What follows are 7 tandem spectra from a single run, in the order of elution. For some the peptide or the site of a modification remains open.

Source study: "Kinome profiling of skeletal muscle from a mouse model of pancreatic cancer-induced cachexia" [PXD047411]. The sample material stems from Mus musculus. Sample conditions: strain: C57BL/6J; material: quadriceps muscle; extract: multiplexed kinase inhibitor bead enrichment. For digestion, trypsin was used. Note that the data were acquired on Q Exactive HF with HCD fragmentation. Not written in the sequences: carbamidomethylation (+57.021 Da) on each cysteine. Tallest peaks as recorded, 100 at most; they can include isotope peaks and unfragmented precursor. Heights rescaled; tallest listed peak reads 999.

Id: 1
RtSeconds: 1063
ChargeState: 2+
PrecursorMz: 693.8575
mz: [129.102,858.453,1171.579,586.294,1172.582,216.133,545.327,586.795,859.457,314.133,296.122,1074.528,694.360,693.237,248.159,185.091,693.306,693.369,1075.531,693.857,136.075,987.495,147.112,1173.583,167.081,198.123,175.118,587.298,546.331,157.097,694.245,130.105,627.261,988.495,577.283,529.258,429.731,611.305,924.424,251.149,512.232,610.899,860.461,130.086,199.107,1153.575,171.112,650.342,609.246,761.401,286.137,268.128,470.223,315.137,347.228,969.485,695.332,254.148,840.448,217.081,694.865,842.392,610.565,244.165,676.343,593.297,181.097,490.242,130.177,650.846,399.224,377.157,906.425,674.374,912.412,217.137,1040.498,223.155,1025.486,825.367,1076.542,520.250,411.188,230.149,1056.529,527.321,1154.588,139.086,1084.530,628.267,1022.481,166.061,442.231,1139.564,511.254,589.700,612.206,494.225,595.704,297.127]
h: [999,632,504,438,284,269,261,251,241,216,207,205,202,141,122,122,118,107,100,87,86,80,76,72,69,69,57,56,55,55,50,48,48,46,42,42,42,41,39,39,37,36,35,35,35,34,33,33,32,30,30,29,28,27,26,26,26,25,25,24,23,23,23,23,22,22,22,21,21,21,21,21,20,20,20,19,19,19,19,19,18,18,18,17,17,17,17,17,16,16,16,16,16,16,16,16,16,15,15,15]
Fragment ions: y1 147.112, y2 248.159, y3 347.228, y5 545.327, y6 674.374, y7 761.401, y8 858.453, y8²⁺ 429.731, y9 987.495, y10 1074.528, y11 1171.579, y11²⁺ 586.294, y12²⁺ 650.342, b2 216.133, b5 529.258, b8 842.392, b9²⁺ 470.223, b11 1139.564, y1-H2O 129.102, y1-NH3 130.086, y2-H2O 230.149, y5-H2O 527.321, y8-H2O 840.448, y9-H2O 969.485, y11-H2O 1153.575, y11-H2O²⁺ 577.283, b2-H2O 198.123, b2-NH3 199.107, b5-H2O 511.254, b5-NH3 512.232, b8-NH3 825.367, b10-H2O 1022.481, p²⁺ 693.857, internal-PS-CO 157.097, internal-PS-H2O 167.081, internal-PS 185.091, internal-SE 217.081, internal-PSE-H2O 296.122, internal-PSE 314.133, internal-PTVT 399.224, internal-PSEP 411.188, internal-KPSE 442.231, internal-PSEPTV 611.305, internal-PSEPSE 627.261, y1-H2O 13C 130.105, b2 13C 217.137, internal-PSE-H2O 13C 297.127, internal-PSE 13C 315.137, y5 13C 546.331, y11²⁺ 13C 586.795, y11²⁺ 13C2 587.298, internal-PSEPSE 13C 628.267, y12²⁺ 13C 650.846, y8 13C 859.457, y8 13C2 860.461, y9 13C 988.495, y10 13C 1075.531, y10 13C2 1076.542, y11-H2O 13C 1154.588, y11 13C 1172.582, y11 13C2 1173.583
Leading candidate: SKPSEPSEPTVTK - secure
Chemical formula: C59H99N15O23
Monoisotopic mass: 1385.7038 Da
Mass error: -2.4 ppm
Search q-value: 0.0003
Measured neutral mass: 1385.700 Da

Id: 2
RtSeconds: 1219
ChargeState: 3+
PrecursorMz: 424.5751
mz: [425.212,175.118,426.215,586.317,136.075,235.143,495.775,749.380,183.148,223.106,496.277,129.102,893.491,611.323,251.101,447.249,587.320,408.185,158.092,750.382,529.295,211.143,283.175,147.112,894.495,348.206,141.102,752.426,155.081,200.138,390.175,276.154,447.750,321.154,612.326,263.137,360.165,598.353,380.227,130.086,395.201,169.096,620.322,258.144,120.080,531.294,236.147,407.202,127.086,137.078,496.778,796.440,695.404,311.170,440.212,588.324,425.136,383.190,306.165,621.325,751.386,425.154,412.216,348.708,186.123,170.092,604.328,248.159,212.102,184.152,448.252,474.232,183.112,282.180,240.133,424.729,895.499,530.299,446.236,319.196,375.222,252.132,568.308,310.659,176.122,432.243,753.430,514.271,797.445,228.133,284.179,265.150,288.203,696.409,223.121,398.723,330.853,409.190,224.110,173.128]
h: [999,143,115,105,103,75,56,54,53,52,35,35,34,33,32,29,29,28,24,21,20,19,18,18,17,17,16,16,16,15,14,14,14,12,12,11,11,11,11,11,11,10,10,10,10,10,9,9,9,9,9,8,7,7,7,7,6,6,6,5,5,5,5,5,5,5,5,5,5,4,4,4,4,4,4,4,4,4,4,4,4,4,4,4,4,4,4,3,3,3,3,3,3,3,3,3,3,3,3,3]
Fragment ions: y1 175.118, y4 514.271, y5 611.323, y5²⁺ 306.165, y7 796.440, y7²⁺ 398.723, y8 893.491, y8²⁺ 447.249, y9²⁺ 495.775, y9³⁺ 330.853, y10²⁺ 531.294, b2 211.143, b3 282.180, y1-NH3 158.092, a2 183.148, internal-PPG 252.132, internal-PGK 283.175, internal-PPGK 380.227, y1 13C 176.122, a2 13C 184.152, internal-PGK 13C 284.179, y8²⁺ 13C 447.750, y8²⁺ 13C2 448.252, y9²⁺ 13C 496.277, y9²⁺ 13C2 496.778, y5 13C 612.326, y7 13C 797.445, y8 13C 894.495, y8 13C2 895.499
Leading candidate: PIAPPGKPQNPR - secure
Chemical formula: C57H94N18O15
Monoisotopic mass: 1270.7146 Da
Mass error: -8.7 ppm
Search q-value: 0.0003
Measured neutral mass: 1270.703 Da

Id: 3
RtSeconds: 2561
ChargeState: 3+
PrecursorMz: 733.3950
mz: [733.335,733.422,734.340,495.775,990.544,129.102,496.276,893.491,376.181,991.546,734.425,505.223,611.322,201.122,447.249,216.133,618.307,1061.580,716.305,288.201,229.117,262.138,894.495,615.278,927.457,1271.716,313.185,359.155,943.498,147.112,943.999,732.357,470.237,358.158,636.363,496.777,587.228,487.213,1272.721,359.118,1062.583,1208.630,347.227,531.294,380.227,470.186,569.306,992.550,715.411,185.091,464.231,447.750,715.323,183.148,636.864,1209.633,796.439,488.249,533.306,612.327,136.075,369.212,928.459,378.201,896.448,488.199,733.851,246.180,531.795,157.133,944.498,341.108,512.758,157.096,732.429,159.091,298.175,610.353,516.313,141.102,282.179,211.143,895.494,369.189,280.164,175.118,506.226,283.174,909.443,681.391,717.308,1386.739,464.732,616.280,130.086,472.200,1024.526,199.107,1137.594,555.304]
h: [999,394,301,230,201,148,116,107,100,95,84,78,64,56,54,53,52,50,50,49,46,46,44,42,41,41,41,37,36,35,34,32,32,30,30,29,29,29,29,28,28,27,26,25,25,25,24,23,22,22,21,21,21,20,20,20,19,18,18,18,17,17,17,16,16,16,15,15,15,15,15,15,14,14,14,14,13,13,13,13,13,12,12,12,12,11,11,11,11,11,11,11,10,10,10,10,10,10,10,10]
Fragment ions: y1 175.118, y5 611.322, y7 796.439, y8 893.491, y8²⁺ 447.249, y9 990.544, y9²⁺ 495.775, y10 1061.580, y10²⁺ 531.294, y12 1271.716, y12²⁺ 636.363, y13 1386.739, y18²⁺ 943.498, b2 185.091, b3 313.185, b3²⁺ 157.096, b6 610.353, b7 681.391, b9 927.457, b9²⁺ 464.231, b10²⁺ 512.758, b11 1137.594, b12 1208.630, y3-NH3 369.189, b9-H2O 909.443, internal-PI-CO 183.148, internal-PT 199.107, internal-TV 201.122, internal-PI 211.143, internal-SK 216.133, internal-PTV-H2O 280.164, internal-PIA 282.179, internal-PGK 283.174, internal-PTV 298.175, internal-PTVA 369.212, internal-PPGK 380.227, internal-PIAPPG 533.306, internal-PTVAMD 615.278, y8²⁺ 13C 447.750, b9²⁺ 13C 464.732, y9²⁺ 13C 496.276, y9²⁺ 13C2 496.777, y10²⁺ 13C 531.795, y5 13C 612.327, internal-PTVAMD 13C 616.280, y12²⁺ 13C 636.864, y8 13C 894.495, y8 13C2 895.494, b9 13C 928.459, y18²⁺ 13C 943.999, y18²⁺ 13C2 944.498, y9 13C 991.546, y9 13C2 992.550, y10 13C 1062.583, b12 13C 1209.633, y12 13C 1272.721
Leading candidate: PSKPTVAMDPIAPPGKPQNPR - secure
Chemical formula: C97H160N28O28S
Monoisotopic mass: 2197.1678 Da
Mass error: -2.1 ppm
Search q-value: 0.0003
Measured neutral mass: 2197.163 Da

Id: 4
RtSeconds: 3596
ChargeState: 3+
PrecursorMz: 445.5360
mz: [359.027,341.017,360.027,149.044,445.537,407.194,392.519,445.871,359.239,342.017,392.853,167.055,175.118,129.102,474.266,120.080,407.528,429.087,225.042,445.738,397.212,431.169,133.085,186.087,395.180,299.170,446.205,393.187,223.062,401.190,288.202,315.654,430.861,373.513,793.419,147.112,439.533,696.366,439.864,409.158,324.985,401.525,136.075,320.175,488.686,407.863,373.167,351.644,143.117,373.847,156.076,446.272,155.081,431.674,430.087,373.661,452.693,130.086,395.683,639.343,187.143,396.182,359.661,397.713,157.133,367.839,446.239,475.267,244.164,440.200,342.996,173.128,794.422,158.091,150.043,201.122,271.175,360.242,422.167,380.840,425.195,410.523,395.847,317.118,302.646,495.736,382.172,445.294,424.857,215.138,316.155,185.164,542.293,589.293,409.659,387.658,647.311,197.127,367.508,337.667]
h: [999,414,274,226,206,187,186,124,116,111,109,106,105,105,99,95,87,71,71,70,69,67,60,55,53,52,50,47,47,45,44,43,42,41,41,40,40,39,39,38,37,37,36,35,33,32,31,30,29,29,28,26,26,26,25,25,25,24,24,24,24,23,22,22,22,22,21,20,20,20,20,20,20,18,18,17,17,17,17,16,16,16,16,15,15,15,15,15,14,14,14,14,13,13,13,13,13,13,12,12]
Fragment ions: -
Leading candidate: not identified
Measured neutral mass: 1333.586 Da

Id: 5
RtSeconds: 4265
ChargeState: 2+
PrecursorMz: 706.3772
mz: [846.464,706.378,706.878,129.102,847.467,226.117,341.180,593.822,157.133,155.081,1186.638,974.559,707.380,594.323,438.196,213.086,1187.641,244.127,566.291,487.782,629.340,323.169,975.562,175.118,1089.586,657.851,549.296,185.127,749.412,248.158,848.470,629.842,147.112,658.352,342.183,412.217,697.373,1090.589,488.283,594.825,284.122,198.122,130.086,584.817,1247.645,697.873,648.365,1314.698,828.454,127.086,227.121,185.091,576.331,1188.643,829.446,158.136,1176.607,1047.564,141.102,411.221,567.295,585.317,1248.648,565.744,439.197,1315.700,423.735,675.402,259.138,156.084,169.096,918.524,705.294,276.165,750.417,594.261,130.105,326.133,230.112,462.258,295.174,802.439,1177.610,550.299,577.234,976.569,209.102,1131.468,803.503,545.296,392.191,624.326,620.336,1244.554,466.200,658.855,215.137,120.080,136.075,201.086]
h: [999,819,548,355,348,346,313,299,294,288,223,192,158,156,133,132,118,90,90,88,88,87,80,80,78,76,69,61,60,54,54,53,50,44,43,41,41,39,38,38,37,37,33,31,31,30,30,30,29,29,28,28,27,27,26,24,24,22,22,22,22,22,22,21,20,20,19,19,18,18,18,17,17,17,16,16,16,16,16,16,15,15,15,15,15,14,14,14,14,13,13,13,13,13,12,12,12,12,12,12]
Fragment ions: y1 175.118, y2 276.165, y5 549.296, y6 648.365, y7 749.412, y8 846.464, y8²⁺ 423.735, y9 974.559, y9²⁺ 487.782, y10 1089.586, y10²⁺ 545.296, y11 1186.638, y11²⁺ 593.822, y12²⁺ 629.340, y13 1314.698, y13²⁺ 657.851, b2 155.081, b3 226.117, b4 323.169, b5 438.196, b6 566.291, y2-NH3 259.138, y8-H2O 828.454, y11-H2O²⁺ 584.817, y12-H2O²⁺ 620.336, a2 127.086, a3 198.122, a4 295.174, p-H2O²⁺ 697.373, p²⁺ 706.378, internal-AP-CO 141.102, internal-AP 169.096, internal-PD-CO 185.091, internal-PD 213.086, internal-DK 244.127, internal-APD 284.122, internal-PDK 341.180, internal-APDK 412.217, b2 13C 156.084, b3 13C 227.121, internal-PDK 13C 342.183, b5 13C 439.197, y9²⁺ 13C 488.283, y5 13C 550.299, b6 13C 567.295, y11-H2O²⁺ 13C 585.317, y11²⁺ 13C 594.323, y11²⁺ 13C2 594.825, y12²⁺ 13C 629.842, y13²⁺ 13C 658.352, y13²⁺ 13C2 658.855, p-H2O²⁺ 13C 697.873, p²⁺ 13C 706.878, p²⁺ 13C2 707.380, y7 13C 750.417, y8 13C 847.467, y8 13C2 848.470, y9 13C 975.562, y9 13C2 976.569, y10 13C 1090.589, y11 13C 1187.641, y11 13C2 1188.643, y13 13C 1315.700
Leading candidate: PGAPDKPTVSSVTR - secure
Chemical formula: C60H102N18O21
Monoisotopic mass: 1410.7467 Da
Mass error: -4.8 ppm
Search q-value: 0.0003
Measured neutral mass: 1410.740 Da

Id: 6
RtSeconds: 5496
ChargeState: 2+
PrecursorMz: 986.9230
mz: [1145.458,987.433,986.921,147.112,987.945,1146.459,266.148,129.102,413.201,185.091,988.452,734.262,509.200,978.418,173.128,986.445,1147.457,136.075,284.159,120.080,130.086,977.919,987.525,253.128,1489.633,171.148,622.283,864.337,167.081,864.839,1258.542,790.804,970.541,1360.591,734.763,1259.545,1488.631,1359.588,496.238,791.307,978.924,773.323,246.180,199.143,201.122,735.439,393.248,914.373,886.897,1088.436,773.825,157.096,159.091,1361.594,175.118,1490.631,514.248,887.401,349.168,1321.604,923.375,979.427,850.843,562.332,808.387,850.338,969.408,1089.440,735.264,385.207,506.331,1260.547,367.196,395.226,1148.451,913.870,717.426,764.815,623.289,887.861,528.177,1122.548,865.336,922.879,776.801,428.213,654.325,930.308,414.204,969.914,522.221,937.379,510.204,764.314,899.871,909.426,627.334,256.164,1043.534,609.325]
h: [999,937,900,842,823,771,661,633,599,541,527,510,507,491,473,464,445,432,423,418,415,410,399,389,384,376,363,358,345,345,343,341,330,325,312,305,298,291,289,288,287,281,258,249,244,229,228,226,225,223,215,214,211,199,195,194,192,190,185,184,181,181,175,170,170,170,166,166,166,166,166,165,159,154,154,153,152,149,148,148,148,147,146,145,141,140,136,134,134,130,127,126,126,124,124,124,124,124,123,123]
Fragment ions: y1 147.112, y2 246.180, y3 393.248, y4 506.331, y9 1043.534, y13²⁺ 773.323, y15²⁺ 887.861, y16²⁺ 937.379, b2 199.143, b4 428.213, b8 930.308, y1-H2O 129.102, y1-NH3 130.086, y13-H2O²⁺ 764.314, y13-NH3²⁺ 764.815, a2 171.148, p-H2O²⁺ 977.919, p²⁺ 986.921, immonium F 120.080, immonium Y 136.075, y13²⁺ 13C 773.825, p-H2O²⁺ 13C 978.418, p-H2O²⁺ 13C2 978.924, p-H2O²⁺ 13C3 979.427
Leading candidate: VVNDYGEDSSYAELFVK with a calcium ion in place of two protons (+37.947 Da); the site is not settled - probable
Measured neutral mass: 1971.831 Da

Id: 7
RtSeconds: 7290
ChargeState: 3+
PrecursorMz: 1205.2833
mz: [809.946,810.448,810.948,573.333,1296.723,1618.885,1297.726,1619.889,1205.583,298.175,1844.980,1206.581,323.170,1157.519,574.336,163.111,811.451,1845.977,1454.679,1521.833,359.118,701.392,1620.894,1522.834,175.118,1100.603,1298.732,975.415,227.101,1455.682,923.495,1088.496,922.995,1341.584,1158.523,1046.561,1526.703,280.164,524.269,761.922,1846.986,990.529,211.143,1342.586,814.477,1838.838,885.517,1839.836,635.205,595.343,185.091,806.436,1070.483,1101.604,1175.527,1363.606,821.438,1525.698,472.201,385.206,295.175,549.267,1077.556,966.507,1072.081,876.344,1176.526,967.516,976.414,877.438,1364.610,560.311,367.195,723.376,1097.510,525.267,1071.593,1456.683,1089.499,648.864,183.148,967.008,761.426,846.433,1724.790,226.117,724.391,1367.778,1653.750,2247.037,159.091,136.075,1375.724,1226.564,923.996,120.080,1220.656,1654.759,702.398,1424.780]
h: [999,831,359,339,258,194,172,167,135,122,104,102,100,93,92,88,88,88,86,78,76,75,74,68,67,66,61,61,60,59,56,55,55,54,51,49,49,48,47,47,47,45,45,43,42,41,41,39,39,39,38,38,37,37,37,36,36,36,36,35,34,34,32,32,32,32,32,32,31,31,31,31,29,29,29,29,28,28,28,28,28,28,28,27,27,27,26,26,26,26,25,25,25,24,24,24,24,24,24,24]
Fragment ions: y1 175.118, y5 573.333, y6 701.392, y7 814.477, y8 885.517, y10 1100.603, y12 1296.723, y12²⁺ 648.864, y14 1424.780, y15 1521.833, y15²⁺ 761.426, y16 1618.885, y16²⁺ 809.946, y18 1844.980, y18²⁺ 922.995, y19²⁺ 966.507, b2 185.091, b6 635.205, b8 876.344, b9 975.415, b10 1088.496, b11 1175.527, b9-H3PO4 877.438, b10-H3PO4 990.529, b10-H2O 1070.483, b11-H3PO4 1077.556, b11-H2O 1157.519, b14-H2O 1454.679, internal-PL-CO 183.148, internal-PL 211.143, internal-QP 226.117, internal-PE 227.101, internal-LSP-H2O 280.164, internal-LSP 298.175, internal-PPGA 323.170, internal-SPLS 385.206, internal-PLSPE 524.269, internal-PGELQ 525.267, internal-PEPPGA 549.267, internal-PLSPLS 595.343, y5 13C 574.336, y6 13C 702.398, y15²⁺ 13C 761.922, y16²⁺ 13C 810.448, y16²⁺ 13C2 810.948, y16²⁺ 13C3 811.451, y18²⁺ 13C 923.495, y18²⁺ 13C2 923.996, y19²⁺ 13C 967.008, y19²⁺ 13C2 967.516, b9 13C 976.414, b10 13C 1089.499, y10 13C 1101.604, b11-H2O 13C 1158.523, b11 13C 1176.526, y12 13C 1297.726, y12 13C2 1298.732, b14-H2O 13C 1455.682, b14-H2O 13C2 1456.683, y15 13C 1522.834, y16 13C 1619.889, y16 13C2 1620.894, y18 13C 1845.977, y18 13C2 1846.986
Leading candidate: SPS(+79.97)PGELQVLSPLSPLSPEPPGAPVSQALQPTSLR - favoured / S(+79.97)PSPGELQVLSPLSPLSPEPPGAPVSQALQPTSLR - outside chance
The fragments leave the site open.
Measured neutral mass: 3612.828 Da